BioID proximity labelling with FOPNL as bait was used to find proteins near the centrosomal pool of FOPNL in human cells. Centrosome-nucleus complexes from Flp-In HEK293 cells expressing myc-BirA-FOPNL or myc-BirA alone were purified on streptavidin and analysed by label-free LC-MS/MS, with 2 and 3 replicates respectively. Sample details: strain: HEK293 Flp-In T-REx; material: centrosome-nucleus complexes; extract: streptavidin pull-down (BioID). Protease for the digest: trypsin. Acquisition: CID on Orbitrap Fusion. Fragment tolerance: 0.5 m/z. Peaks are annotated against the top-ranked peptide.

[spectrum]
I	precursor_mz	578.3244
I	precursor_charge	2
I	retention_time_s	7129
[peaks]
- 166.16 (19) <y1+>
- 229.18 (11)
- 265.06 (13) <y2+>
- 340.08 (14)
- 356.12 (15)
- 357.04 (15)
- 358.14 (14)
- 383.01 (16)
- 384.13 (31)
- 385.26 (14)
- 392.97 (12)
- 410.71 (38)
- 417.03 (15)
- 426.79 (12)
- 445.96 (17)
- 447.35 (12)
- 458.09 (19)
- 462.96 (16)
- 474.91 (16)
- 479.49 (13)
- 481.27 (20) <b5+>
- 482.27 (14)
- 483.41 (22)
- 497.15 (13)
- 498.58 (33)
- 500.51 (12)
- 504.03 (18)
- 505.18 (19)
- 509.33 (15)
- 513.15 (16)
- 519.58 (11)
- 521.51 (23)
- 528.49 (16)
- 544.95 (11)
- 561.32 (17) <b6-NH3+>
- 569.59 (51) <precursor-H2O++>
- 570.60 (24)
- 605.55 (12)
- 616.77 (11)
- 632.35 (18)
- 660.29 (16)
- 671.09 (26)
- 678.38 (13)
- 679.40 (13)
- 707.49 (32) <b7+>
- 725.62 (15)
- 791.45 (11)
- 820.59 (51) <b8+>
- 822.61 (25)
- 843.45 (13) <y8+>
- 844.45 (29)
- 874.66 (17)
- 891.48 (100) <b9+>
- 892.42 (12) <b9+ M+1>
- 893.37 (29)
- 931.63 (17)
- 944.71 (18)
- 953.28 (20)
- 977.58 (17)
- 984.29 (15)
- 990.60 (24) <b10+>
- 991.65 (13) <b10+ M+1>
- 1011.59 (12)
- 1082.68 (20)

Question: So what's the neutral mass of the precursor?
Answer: By the relation M = (m/z − 1.00728) × 2, M is 1154.634 Da.

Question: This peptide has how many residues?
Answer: Residue count: 11.

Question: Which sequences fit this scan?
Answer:
  LAQPAPELAVF (99%)

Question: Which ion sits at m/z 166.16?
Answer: m/z: 166.16 | Ion: y1+ | Description: the last residue (F), charge 1+

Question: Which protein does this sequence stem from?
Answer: Centriole and centriolar satellite protein OFD1 (OFD1, O75665), residues 472 to 482.

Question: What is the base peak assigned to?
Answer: The signal at m/z 891.48 corresponds to b9+, namely the first 9 residues (LAQPAPELA), charge 1+.

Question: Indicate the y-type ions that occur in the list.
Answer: y1, y2 and y8.